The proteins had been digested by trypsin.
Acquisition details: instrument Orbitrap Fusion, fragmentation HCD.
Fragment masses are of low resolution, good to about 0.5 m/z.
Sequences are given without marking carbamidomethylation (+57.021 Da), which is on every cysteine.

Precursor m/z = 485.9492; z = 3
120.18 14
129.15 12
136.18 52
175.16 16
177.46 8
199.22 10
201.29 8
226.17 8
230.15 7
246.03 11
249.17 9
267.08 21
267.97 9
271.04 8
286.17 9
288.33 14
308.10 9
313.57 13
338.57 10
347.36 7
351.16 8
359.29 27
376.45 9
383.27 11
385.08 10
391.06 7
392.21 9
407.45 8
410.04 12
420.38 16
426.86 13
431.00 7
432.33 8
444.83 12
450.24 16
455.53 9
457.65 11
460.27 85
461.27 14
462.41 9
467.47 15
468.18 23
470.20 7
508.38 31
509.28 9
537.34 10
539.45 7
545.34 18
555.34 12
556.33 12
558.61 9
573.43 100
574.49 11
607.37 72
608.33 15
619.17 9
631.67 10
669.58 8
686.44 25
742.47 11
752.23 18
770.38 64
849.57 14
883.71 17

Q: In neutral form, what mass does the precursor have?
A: Taking the proton mass 1.00728 off the m/z and then multiplying by 3 gives 1454.826 Da.

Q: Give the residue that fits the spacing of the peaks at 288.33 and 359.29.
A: The gap amounts to 70.96; the matching residue is alanine (A) at residue mass 71.04.

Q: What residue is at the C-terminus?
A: Arginine, R.

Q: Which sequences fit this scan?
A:
* HEAGLVYLLTALR 99%

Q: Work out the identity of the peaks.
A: y5 at 573.43, y4 at 460.27, b6 at 607.37, b7 at 770.38, imm(Y) at 136.18, b5 at 508.38, y3 at 359.29, y6 at 686.44, b2 at 267.08, b8 at 883.71, y1 at 175.16, b6 M+1 at 608.33, y4 M+1 at 461.27, y7 at 849.57, y2 at 288.33, y5 M+1 at 574.49, b2-H2O at 249.17, b5 M+1 at 509.28, y6-NH3 at 669.58

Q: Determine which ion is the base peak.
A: It is y5 at m/z 573.43: the last 5 residues (LTALR), charge 1+.

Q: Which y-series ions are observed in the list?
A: y1, y2, y3, y4, y5, y6 and y7.

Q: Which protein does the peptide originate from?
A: PepSY domain-containing protein (KEC54_08230, A0AAX3WLF5), residues 146 to 158 (shared; other genes: 1).